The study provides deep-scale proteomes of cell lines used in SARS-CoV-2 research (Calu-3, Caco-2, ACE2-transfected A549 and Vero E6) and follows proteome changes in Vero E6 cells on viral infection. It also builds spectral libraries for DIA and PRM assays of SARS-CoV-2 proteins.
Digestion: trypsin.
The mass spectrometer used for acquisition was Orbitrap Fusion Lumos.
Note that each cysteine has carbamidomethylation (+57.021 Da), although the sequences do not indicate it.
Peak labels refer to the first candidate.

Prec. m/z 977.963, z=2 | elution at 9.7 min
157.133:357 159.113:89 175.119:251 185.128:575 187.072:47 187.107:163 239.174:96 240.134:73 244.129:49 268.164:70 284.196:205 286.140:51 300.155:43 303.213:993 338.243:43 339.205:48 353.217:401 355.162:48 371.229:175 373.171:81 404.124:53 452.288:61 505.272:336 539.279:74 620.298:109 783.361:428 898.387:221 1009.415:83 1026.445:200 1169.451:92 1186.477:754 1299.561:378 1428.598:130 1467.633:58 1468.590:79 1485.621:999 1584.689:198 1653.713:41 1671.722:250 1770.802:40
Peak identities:
175.12	y1 +R
303.21	y2 +K
505.27	y4 +SD
620.30	y5 +D
783.36	y6 +Y
898.39	y7 +D
1026.45	y8 +Q
1186.48	y9 +C
1299.56	y10 +I
1428.60	y11 +E
1485.62	y12 +G
1584.69	y13 +V
1671.72	y14 +S
1770.80	y15 +V
185.13	b2 +AL
284.20	b3 +V
371.23	b4 +S
1009.42	y8-17
1169.45	y9-17
1468.59	y12-17
1653.71	y14-18
353.22	b4-18
452.29	b5-18
157.13	a2
159.11	VS-28 internal
187.07	GE internal
187.11	VS internal
244.13	DK internal
286.14	VGE internal
300.16	GEI internal
373.17	SVGE internal
404.12	CQD internal
Proposed sequence: ALVSVGEICQDYDSDKR
Est. probability: 0.99
Formula: C81H131N23O31S; Theoretical neutral mass: 1953.9102 Da; Intensity explained: 94%; Bond coverage: 14 of 16; Order not fixed by the main ion series: A1-L2, S14-D15